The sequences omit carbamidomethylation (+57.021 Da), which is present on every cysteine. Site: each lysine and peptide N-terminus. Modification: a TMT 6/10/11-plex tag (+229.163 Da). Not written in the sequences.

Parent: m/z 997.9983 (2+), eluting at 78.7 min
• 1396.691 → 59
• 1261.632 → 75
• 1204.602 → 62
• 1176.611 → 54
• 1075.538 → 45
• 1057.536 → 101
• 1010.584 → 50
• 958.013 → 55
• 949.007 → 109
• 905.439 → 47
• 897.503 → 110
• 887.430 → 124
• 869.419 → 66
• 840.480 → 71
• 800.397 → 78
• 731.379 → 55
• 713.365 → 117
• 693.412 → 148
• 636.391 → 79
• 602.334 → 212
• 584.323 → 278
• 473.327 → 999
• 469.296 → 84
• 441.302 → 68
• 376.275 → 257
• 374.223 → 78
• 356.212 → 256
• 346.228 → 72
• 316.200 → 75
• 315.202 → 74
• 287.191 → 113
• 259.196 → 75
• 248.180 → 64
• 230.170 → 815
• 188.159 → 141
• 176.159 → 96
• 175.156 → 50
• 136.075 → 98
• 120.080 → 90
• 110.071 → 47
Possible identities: {"GSLDES[+79.9663]SLGFGYPK": 0.60, "GSLDESS[+79.9663]LGFGYPK": 0.35}
The doubt is over which residue is modified.
Observed mass: 1993.982 Da
Identified fragments (top candidate): [(120.08, "immonium F"), (136.08, "immonium Y"), (230.17, "whole tag"), (259.20, "a1+"), (287.19, "b1+"), (346.23, "a2+"), (356.21, "b2-H2O+"), (374.22, "b2+"), (376.28, "y1+"), (469.30, "b3-H2O+"), (473.33, "y2+"), (584.32, "b4-H2O+"), (602.33, "b4+"), (636.39, "y3+"), (693.41, "y4+"), (713.37, "b5-H2O+"), (731.38, "b5+"), (800.40, "b6-H3PO4+"), (840.48, "y5+"), (887.43, "b7-H3PO4+"), (897.50, "y6+"), (949.01, "precursor-H3PO4++"), (1010.58, "y7+"), (1057.54, "b9-H3PO4+"), (1204.60, "b10-H3PO4+"), (1261.63, "b11-H3PO4+")]

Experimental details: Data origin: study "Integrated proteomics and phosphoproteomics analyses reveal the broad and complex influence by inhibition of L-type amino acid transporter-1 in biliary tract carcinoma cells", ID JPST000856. The sample material stems from Homo sapiens. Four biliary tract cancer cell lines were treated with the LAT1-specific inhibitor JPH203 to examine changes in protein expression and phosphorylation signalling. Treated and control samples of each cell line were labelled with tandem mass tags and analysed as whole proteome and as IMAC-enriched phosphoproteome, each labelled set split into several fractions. Experimental condition: strain: KKU-100; material: biliary tract cancer cells; extract: IMAC phosphopeptide enrichment. The protease here was trypsin. The spectra were recorded on Q Exactive.